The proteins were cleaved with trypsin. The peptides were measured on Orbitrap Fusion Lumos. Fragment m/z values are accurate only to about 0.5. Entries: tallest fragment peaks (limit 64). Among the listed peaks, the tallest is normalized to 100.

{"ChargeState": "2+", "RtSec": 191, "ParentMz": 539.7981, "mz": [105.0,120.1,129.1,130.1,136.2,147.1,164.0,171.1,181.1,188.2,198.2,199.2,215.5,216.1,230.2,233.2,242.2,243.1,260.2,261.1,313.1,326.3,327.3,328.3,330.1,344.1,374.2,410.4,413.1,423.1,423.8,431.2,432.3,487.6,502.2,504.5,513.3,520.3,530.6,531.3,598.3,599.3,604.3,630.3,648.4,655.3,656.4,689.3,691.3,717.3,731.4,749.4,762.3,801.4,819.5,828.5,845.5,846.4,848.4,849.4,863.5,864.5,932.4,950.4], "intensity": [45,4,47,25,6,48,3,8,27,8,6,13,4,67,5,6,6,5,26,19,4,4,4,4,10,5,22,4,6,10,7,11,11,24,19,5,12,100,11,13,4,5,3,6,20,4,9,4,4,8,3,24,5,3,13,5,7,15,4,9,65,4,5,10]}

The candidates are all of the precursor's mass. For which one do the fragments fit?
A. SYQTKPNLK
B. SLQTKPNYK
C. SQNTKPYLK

Option C. Matches (b and y ions) = 8 for A, 6 for B and 16 for C.

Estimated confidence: firm
Ion assignments: y1-H2O at 129.1, imm Y at 136.2, y1 at 147.1, a2 at 188.2, b2-H2O at 198.2, b2-NH3 at 199.2, b2 at 216.1, y2-H2O at 242.2, y2 at 260.2, b3-NH3 at 313.1, b3 at 330.1, b4-H2O at 413.1, y3 at 423.1, b4 at 431.2, y4 at 520.3, parent-H2O++ at 530.6, y5 at 648.4, b6 at 656.4, y6-H2O at 731.4, y6 at 749.4, b7-H2O at 801.4, b7 at 819.5, y7-H2O at 845.5, y7-NH3 at 846.4, y7 at 863.5, y7 isotope at 864.5, b8 at 932.4